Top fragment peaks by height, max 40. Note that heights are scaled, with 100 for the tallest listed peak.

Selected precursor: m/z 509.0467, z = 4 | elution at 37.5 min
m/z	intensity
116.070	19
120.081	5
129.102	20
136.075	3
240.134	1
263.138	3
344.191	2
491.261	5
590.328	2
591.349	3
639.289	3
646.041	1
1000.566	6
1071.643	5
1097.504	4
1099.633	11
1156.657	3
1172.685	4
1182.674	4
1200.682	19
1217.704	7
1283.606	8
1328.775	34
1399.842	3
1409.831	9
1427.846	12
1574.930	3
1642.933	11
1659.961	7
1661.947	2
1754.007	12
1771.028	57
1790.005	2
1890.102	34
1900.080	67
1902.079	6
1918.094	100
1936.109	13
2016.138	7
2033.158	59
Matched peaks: [(116.07, "y1 +P"), (263.14, "y2 +F"), (1000.57, "b9"), (1099.63, "b10 +V"), (1200.68, "b11 +T"), (1328.78, "b12 +K"), (1427.85, "b13 +V"), (1642.93, "b15 +SQ"), (1771.03, "b16 +K"), (1918.09, "b17 +F"), (344.19, "y6-H2O++"), (1182.67, "b11-H2O"), (1409.83, "b13-H2O"), (1754.01, "b16-NH3"), (1900.08, "b17-H2O"), (1071.64, "a10"), (1172.69, "a11"), (1399.84, "a13"), (1890.10, "a17"), (2033.16, "p"), (491.26, "int(SQKF)"), (120.08, "imm. F")]
Assignment: GPRTFRAITVTKVSQKFP - 90%
Formula: C93H153N27O24; Calculated mass: 2032.1582 Da; Error: -0.2 ppm; Share of listed intensity explained: 83%; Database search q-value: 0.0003; Source protein: Alpha-fetoprotein (AFP, Q3SZ57); Organism: Bos taurus; Measured neutral mass: 2032.158 Da

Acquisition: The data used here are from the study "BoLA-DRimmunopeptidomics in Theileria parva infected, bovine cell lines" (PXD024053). The origin of the sample is Bos taurus. Protease treatment was omitted before the peptides were measured.